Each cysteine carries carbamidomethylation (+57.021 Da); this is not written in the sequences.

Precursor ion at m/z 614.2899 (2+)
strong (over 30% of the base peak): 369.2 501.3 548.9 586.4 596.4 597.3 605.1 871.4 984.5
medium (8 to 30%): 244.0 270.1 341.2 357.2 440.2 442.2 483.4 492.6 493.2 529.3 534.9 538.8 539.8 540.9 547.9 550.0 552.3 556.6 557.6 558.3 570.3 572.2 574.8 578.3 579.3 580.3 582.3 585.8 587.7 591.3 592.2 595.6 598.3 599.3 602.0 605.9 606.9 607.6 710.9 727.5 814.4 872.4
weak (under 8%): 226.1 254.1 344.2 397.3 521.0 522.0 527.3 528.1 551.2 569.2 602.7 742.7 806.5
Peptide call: NELGSSFHSHL, 0.60 or DQLGSSFHSHL, 0.30
More than one peptide fits the precursor and some of the fragments.
Annotated peaks (best match):
y4 493.2
y6 +SF 727.5
y7 +S 814.4
y8 +G 871.4
y9 +L 984.5
b2 +NE 244.0
b3 +L 357.2
b5 +GS 501.3
b10++ 548.9
b2-H2O 226.1
b4-NH3 397.3
b6-H2O 570.3
prec-H2O++ 605.1

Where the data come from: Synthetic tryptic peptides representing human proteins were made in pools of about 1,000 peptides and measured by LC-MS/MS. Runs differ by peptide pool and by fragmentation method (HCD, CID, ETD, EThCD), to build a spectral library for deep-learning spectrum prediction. The sample: run type: standard; material: synthetic tryptic peptide pool. Mass spectrometer Orbitrap Fusion ETD, fragmentation CID. MS2 resolution: low (0.5 m/z tolerance). These are synthetic peptides, not a digest.